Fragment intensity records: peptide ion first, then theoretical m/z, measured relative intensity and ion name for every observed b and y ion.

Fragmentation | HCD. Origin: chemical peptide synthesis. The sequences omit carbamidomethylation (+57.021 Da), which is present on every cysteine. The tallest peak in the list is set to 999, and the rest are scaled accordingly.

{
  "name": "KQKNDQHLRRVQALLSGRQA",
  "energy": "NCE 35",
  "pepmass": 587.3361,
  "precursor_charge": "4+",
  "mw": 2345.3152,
  "peaks": [[218.114, 39, "y2"], [257.161, 57, "b2"], [431.236, 33, "y4"], [440.225, 14, "b7^2+"], [489.967, 12, "y13^3+"], [496.767, 9, "b8^2+"], [518.268, 135, "y5"], [535.653, 17, "y14^3+"], [572.664, 53, "b14^3+"], [574.818, 130, "b9^2+"], [578.340, 708, "y15^3+"], [599.854, 34, "y11^2+"], [614.326, 72, "b5"], [616.682, 52, "y16^3+"], [631.352, 137, "y6"], [654.696, 267, "y17^3+"], [658.377, 38, "b17^3+"], [697.395, 997, "y18^3+"], [710.410, 43, "b18^3+"], [740.081, 999, "y19^3+"], [742.384, 20, "b6"]]
}

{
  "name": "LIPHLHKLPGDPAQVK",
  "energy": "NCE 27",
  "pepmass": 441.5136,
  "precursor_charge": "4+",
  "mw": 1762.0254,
  "peaks": [[147.113, 39, "y1"], [227.175, 95, "b2"], [246.181, 17, "y2"], [271.668, 58, "y5^2+"], [329.182, 4, "y6^2+"], [374.240, 11, "y3"], [397.228, 5, "y11^3+"], [406.219, 357, "y8^2+"], [420.266, 7, "b7^2+"], [434.922, 4, "y12^3+"], [440.259, 2, "b12^3+"], [445.277, 27, "y4"], [461.287, 3, "b4"], [462.761, 19, "y9^2+"], [480.609, 135, "y13^3+"], [512.960, 999, "y14^3+"], [526.809, 15, "y10^2+"], [542.330, 227, "y5"], [550.654, 39, "y15^3+"], [553.845, 2, "b10^2+"], [595.338, 63, "y11^2+"], [611.359, 18, "b11^2+"], [651.880, 102, "y12^2+"], [657.357, 17, "y6"], [695.404, 3, "b13^2+"], [711.430, 2, "b6"], [714.378, 45, "y7"], [720.410, 32, "y13^2+"], [768.936, 3, "y14^2+"], [811.431, 217, "y8"], [839.525, 3, "b7"], [924.515, 22, "y9"], [1052.610, 12, "y10"], [1189.669, 2, "y11"]]
}

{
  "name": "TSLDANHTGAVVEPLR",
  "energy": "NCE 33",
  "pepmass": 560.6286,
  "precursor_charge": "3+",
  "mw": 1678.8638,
  "peaks": [[175.119, 552, "y1"], [189.087, 783, "b2"], [385.256, 862, "y3"], [514.298, 458, "y4"], [539.804, 238, "y10^2+"], [596.825, 133, "y11^2+"], [613.367, 598, "y5"], [632.344, 379, "y12^2+"], [689.857, 783, "y13^2+"], [746.399, 999, "y14^2+"], [789.915, 379, "y15^2+"], [840.494, 826, "y8"], [941.541, 598, "y9"]]
}

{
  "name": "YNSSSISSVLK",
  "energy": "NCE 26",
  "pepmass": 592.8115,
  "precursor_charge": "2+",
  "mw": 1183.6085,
  "peaks": [[147.113, 64, "y1"], [260.197, 67, "y2"], [278.114, 582, "b2"], [359.265, 20, "y3"], [365.146, 107, "b3"], [446.297, 54, "y4"], [452.178, 9, "b4"], [454.258, 12, "y9^2+"], [511.280, 19, "y10^2+"], [533.329, 198, "y5"], [539.210, 5, "b5"], [646.413, 133, "y6"], [652.294, 8, "b6"], [733.445, 333, "y7"], [820.477, 290, "y8"], [826.358, 4, "b8"], [907.509, 999, "y9"], [1021.552, 190, "y10"], [1038.510, 5, "b10"]]
}

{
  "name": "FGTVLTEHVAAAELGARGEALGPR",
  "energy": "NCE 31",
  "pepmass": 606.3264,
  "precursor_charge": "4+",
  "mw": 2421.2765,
  "peaks": [[175.119, 23, "y1"], [205.097, 255, "b2"], [306.145, 137, "b3"], [329.193, 29, "y3"], [405.213, 13, "b4"], [492.273, 83, "y10^2+"], [492.761, 50, "b9^2+"], [513.314, 29, "y5"], [548.815, 194, "y11^2+"], [558.973, 263, "y17^3+"], [601.987, 68, "y18^3+"], [613.336, 90, "y12^2+"], [635.669, 285, "y19^3+"], [648.855, 183, "y13^2+"], [673.364, 809, "y20^3+"], [684.373, 361, "y14^2+"], [699.378, 32, "y7"], [706.387, 347, "y21^3+"], [719.892, 999, "y15^2+"], [720.380, 835, "b14^2+"], [740.069, 283, "y22^3+"], [759.077, 549, "y23^3+"], [769.426, 547, "y16^2+"], [837.955, 285, "y17^2+"], [885.446, 17, "b8"], [902.477, 150, "y18^2+"], [953.000, 283, "y19^2+"], [1009.543, 119, "y20^2+"], [1059.077, 16, "y21^2+"]]
}

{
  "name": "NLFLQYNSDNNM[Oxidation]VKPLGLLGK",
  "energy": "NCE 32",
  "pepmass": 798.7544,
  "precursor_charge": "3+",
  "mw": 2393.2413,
  "peaks": [[147.113, 79, "y1"], [204.134, 275, "y2"], [228.134, 607, "b2"], [317.218, 236, "y3"], [375.203, 999, "b3"], [413.281, 14, "y8^2+"], [430.302, 38, "y4"], [487.324, 133, "y5"], [488.287, 77, "b4"], [536.333, 10, "y10^2+"], [600.408, 18, "y6"], [616.345, 20, "b5"], [650.376, 77, "y12^2+"], [697.461, 516, "y7"], [707.890, 71, "y13^2+"], [751.406, 132, "y14^2+"], [779.409, 16, "b6"], [808.427, 215, "y15^2+"], [825.556, 162, "y8"], [889.959, 342, "y16^2+"], [924.624, 57, "y9"], [953.988, 156, "y17^2+"], [1010.530, 166, "y18^2+"], [1071.659, 23, "y10"], [1140.606, 13, "y20^2+"], [1299.745, 41, "y12"], [1414.772, 33, "y13"], [1501.804, 28, "y14"], [1615.847, 27, "y15"]]
}

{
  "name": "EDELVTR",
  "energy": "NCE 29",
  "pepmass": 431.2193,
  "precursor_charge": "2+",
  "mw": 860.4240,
  "peaks": [[175.119, 269, "y1"], [244.663, 12, "y4^2+"], [245.077, 104, "b2"], [276.167, 760, "y2"], [374.119, 38, "b3"], [375.235, 999, "y3"], [488.319, 480, "y4"], [617.362, 329, "y5"], [732.389, 131, "y6"]]
}

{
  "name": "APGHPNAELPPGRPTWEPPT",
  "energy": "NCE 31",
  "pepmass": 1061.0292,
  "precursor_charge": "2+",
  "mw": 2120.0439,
  "peaks": [[169.097, 38, "b2"], [217.118, 126, "y2"], [314.171, 678, "y3"], [363.178, 816, "b4"], [460.230, 47, "b5"], [617.814, 41, "y11^2+"], [645.310, 48, "b7"], [774.353, 149, "b8"], [879.944, 58, "y16^2+"], [887.437, 324, "b9"], [904.447, 262, "b17^2+"], [948.474, 60, "y17^2+"], [976.984, 45, "y18^2+"], [1025.511, 65, "y19^2+"], [1137.569, 82, "y10"], [1138.564, 46, "b12"], [1234.621, 999, "y11"], [1294.665, 57, "b13"], [1347.706, 201, "y12"], [1476.748, 95, "y13"], [1547.785, 47, "y14"], [1661.828, 69, "y15"], [1758.881, 728, "y16"], [1807.887, 154, "b17"]]
}

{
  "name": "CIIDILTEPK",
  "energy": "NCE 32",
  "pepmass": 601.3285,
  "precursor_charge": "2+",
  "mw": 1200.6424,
  "peaks": [[147.113, 47, "y1"], [244.166, 589, "y2"], [274.122, 760, "b2"], [373.208, 77, "y3"], [387.206, 75, "b3"], [464.771, 4, "y8^2+"], [474.256, 172, "y4"], [502.233, 140, "b4"], [587.340, 241, "y5"], [615.317, 41, "b5"], [700.424, 206, "y6"], [728.401, 7, "b6"], [815.451, 492, "y7"], [928.535, 999, "y8"], [958.491, 8, "b8"], [1041.619, 43, "y9"]]
}

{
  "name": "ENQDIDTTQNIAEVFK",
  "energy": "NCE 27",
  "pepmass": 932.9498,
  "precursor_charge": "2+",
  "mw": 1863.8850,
  "peaks": [[244.093, 154, "b2"], [294.181, 295, "y2"], [393.250, 229, "y3"], [487.178, 179, "b4"], [522.292, 159, "y4"], [593.329, 427, "y5"], [820.456, 187, "y7"], [1150.610, 433, "y10"], [1265.637, 999, "y11"], [1378.721, 306, "y12"]]
}

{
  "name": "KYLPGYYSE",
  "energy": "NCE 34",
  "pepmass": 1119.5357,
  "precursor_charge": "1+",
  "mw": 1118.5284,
  "peaks": [[148.060, 9, "y1"], [235.092, 92, "y2"], [292.166, 37, "b2"], [398.156, 78, "y3"], [405.250, 137, "b3"], [502.302, 16, "b4"], [559.324, 34, "b5"], [561.219, 28, "y4"], [618.241, 16, "y5"], [715.293, 999, "y6"], [722.387, 115, "b6"], [828.377, 166, "y7"], [885.451, 78, "b7"], [972.483, 27, "b8"]]
}

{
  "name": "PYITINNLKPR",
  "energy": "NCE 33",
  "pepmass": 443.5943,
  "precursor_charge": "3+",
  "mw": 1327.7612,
  "peaks": [[175.119, 215, "y1"], [257.179, 17, "y4^2+"], [261.123, 738, "b2"], [272.172, 902, "y2"], [314.200, 74, "y5^2+"], [371.222, 368, "y6^2+"], [374.207, 152, "b3"], [400.267, 618, "y3"], [427.764, 315, "y7^2+"], [475.255, 190, "b4"], [478.288, 736, "y8^2+"], [513.351, 351, "y4"], [534.830, 372, "y9^2+"], [588.339, 34, "b5"], [616.362, 134, "y10^2+"], [627.394, 394, "y5"], [702.382, 33, "b6"], [741.437, 999, "y6"], [816.425, 17, "b7"], [854.521, 416, "y7"], [955.568, 727, "y8"], [1057.604, 5, "b9"], [1068.652, 32, "y9"]]
}

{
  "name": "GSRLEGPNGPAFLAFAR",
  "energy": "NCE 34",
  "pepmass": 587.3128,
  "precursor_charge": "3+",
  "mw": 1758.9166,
  "peaks": [[145.061, 11, "b2"], [175.119, 218, "y1"], [246.156, 65, "y2"], [289.176, 9, "y5^2+"], [301.162, 73, "b3"], [349.185, 43, "b7^2+"], [393.224, 275, "y3"], [406.206, 22, "b8^2+"], [414.246, 45, "b4"], [434.717, 107, "b9^2+"], [446.756, 175, "y8^2+"], [464.262, 999, "y4"], [483.244, 42, "b10^2+"], [518.762, 39, "b11^2+"], [543.289, 302, "b5"], [577.346, 871, "y5"], [592.296, 18, "b12^2+"], [600.310, 321, "b6"], [697.363, 20, "b7"], [724.414, 912, "y6"], [793.410, 14, "b16^2+"], [795.451, 491, "y7"], [808.439, 13, "y15^2+"], [811.406, 238, "b8"], [868.427, 415, "b9"], [892.504, 340, "y8"], [949.525, 141, "y9"], [1036.517, 110, "b11"], [1063.568, 45, "y10"], [1183.585, 36, "b12"]]
}